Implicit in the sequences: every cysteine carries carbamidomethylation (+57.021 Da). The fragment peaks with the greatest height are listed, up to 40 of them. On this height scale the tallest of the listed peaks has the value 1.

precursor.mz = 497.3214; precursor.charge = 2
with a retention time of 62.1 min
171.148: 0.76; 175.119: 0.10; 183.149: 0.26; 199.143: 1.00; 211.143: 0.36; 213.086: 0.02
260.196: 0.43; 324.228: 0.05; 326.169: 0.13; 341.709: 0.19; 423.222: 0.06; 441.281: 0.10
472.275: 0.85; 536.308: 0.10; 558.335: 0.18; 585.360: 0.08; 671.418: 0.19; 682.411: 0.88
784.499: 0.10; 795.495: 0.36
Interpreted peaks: 260.196: y_2+ +LK; 472.275: y_4+ +PD; 585.360: y_5+ +L; 682.411: y_6+ +P; 341.709: y_6++; 795.495: y_7+ +L; 199.143: b_2+ +VV; 171.148: a_2+; 183.149: int LP-CO; 211.143: int LP; 213.086: int PD; 324.228: int LPL; 326.169: int LPD; 423.222: int PLPD; 536.308: int PLPDL
Assignment: VVLPLPDLK (confidence 99%)
Mods: none; Chemical formula: C48H84N10O12; Theoretical neutral mass: 992.6270 Da; Mass error: +1.2 ppm; Matched intensity: 89%; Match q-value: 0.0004; Residues whose order the peaks leave open: P6-D7, L8-K9

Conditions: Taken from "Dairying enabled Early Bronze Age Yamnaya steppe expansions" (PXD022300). Enzyme: trypsin. The mass spectrometer was Q Exactive HF.